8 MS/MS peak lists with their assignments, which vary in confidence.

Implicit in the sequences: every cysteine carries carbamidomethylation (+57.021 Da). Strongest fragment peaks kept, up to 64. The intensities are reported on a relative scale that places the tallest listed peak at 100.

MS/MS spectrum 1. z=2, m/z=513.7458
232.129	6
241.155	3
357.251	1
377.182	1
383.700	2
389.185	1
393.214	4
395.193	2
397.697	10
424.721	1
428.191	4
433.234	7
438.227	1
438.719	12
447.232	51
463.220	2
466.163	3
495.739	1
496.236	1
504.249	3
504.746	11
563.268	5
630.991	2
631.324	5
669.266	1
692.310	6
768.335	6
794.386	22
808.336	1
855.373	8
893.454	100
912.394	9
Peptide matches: {"IGYESEEAK picked at isotope +1": 0.90}
Annotated peaks: 912.394 = y8; 855.373 = y7; 692.310 = y6; 563.268 = y5; 428.191 = y7^2; 463.220 = b4; 808.336 = b7

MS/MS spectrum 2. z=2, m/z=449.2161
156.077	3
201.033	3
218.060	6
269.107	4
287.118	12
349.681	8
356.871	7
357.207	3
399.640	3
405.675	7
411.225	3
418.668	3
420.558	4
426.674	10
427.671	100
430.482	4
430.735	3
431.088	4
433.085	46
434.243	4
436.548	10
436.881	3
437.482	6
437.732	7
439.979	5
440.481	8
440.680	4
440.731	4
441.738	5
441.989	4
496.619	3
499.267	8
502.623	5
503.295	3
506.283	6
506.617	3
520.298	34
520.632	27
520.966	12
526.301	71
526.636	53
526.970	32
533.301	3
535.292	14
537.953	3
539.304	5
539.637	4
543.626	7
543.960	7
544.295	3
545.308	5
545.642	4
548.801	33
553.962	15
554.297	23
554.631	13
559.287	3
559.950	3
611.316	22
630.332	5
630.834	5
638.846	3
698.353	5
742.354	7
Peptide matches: no reliable match

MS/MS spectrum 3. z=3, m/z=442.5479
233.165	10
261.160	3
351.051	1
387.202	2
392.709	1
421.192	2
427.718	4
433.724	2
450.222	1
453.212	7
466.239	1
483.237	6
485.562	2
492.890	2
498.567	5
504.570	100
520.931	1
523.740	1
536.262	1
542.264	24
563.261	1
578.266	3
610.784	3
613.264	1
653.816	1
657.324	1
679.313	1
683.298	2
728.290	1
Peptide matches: {"GIVSWGYGCAQK": 0.60}
Annotated peaks: 578.266 = y10^2; 563.261 = y5

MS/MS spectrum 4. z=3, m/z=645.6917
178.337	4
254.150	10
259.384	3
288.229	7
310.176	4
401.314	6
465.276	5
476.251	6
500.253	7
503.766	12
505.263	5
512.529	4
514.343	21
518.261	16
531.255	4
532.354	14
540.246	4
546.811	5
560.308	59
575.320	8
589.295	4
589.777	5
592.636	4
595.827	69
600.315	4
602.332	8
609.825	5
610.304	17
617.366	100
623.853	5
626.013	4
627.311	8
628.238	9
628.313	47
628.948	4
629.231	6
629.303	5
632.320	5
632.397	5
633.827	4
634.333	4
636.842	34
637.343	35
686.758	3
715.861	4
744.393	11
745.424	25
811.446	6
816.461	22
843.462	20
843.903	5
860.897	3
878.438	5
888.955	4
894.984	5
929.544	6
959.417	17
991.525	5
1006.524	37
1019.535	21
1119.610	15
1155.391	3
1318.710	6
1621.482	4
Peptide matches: {"PLIEAGYVYIAQPPLYK": 0.90}
Annotated peaks: 617.366 = y5; 1006.524 = b9; 745.424 = y6; 816.461 = y7; 843.462 = b8; 1119.610 = b10; 744.393 = b7; 476.251 = int. YIAQ; 1318.710 = b12; 929.544 = y8; 546.811 = y9^2; 465.276 = y8^2; 310.176 = y2

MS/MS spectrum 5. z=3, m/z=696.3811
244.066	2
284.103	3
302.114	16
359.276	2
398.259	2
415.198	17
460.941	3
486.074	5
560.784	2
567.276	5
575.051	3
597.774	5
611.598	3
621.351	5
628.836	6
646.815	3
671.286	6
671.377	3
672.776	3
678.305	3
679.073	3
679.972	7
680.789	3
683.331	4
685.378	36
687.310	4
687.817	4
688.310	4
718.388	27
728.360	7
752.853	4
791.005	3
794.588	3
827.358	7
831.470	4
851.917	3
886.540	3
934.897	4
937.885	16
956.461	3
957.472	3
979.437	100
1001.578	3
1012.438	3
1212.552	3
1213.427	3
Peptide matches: {"IRPEDLQAYGLIPEFIGR": 0.50}
Annotated peaks: 685.378 = b12^2; 718.388 = y6; 628.836 = b11^2; 831.470 = y7; 1001.578 = y9

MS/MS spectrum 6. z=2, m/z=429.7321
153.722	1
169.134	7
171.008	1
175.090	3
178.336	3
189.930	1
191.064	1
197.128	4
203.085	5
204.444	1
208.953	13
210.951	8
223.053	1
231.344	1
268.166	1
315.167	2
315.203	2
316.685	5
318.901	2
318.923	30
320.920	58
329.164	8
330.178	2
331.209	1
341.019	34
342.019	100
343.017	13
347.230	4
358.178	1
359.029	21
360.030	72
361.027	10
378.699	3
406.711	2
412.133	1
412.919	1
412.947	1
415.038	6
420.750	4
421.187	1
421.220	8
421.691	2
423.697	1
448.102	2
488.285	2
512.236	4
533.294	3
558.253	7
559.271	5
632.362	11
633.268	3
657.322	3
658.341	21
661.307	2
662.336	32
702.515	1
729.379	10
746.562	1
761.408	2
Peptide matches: {"PVAEDLSK": 0.30}
Annotated peaks: 662.336 = y6; 421.220 = prec-17^2; 169.134 = a2; 197.128 = b2; 347.230 = y3; 512.236 = b5; 761.408 = y7; 268.166 = b3

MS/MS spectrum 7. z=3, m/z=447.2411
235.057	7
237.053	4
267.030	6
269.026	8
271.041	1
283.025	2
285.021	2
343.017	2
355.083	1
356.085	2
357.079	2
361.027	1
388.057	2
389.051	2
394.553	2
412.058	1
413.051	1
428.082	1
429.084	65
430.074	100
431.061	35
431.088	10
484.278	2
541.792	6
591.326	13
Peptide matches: {"SAVDLPIHLHTH": 0.65}
Annotated peaks: 591.326 = y10^2; 541.792 = y9^2; 394.553 = y10^3; 484.278 = y8^2

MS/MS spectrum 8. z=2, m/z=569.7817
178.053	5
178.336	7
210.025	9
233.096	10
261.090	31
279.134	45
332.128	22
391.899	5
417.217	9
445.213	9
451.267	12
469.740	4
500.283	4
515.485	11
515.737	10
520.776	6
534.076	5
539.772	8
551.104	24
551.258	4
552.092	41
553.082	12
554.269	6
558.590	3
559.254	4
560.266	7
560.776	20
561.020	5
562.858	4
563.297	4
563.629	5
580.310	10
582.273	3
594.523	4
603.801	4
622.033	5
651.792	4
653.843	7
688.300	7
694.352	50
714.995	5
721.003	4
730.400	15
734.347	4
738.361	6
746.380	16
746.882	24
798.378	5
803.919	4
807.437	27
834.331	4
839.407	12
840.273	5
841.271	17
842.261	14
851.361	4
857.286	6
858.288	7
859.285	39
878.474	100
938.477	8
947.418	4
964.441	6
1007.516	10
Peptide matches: {"MEALNEYIR": 0.99}
Annotated peaks: 878.474 = y7; 694.352 = y5; 261.090 = b2; 807.437 = y6; 332.128 = b3; 560.776 = prec-18^2; 451.267 = y3; 233.096 = a2; 1007.516 = y8; 580.310 = y4; 445.213 = b4; 417.217 = a4; 688.300 = b6; 964.441 = b8; 559.254 = b5; 851.361 = b7; 947.418 = b8-17; 834.331 = b7-17

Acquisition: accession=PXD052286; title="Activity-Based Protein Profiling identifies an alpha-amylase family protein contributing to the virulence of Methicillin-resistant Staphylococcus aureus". The sample was taken from Staphylococcus aureus. Live cells labelled with biotinylated probes (2 µM) or DMSO, lysed in RIPA, streptavidin enrichment, on-bead trypsin digestion, C18 cleanup; nanoLC C18 60 min gradient, Orbitrap Exploris 480 DDA Top20; Proteome Discoverer 2.5. Enzyme used for proteolysis: trypsin. MS/MS fragmentation: CID.